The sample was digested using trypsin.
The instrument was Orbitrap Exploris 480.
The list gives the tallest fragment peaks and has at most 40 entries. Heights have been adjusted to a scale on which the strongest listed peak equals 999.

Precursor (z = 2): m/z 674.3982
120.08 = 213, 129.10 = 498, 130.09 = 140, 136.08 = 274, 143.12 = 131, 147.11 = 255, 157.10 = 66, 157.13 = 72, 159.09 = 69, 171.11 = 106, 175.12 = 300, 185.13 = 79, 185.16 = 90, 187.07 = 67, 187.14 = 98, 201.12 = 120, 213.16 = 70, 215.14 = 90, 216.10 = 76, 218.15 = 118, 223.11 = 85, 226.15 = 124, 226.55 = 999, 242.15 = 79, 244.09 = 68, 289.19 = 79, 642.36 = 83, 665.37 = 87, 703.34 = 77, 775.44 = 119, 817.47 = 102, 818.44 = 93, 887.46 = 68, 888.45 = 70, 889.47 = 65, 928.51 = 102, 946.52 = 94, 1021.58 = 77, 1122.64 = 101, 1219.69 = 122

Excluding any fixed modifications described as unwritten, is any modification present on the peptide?
No modification to report.

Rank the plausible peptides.
1. KPTYELLTLAAK (prob. 0.99)

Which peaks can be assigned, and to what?
129.10  y1-H2O
136.08  immonium Y
147.11  y1
130.09  y1-NH3
226.15  b2
1219.69  y11
201.12  y2-NH3
218.15  y2
928.51  b8-H2O
1122.64  y10
946.52  b8
289.19  y3
1021.58  y9

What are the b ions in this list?
b2 and b8.

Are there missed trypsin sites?
None were missed.

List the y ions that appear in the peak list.
y1, y2, y3, y9, y10 and y11.

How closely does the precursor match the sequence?
By calculation the m/z is 674.3978, which means an error of +0.7 ppm.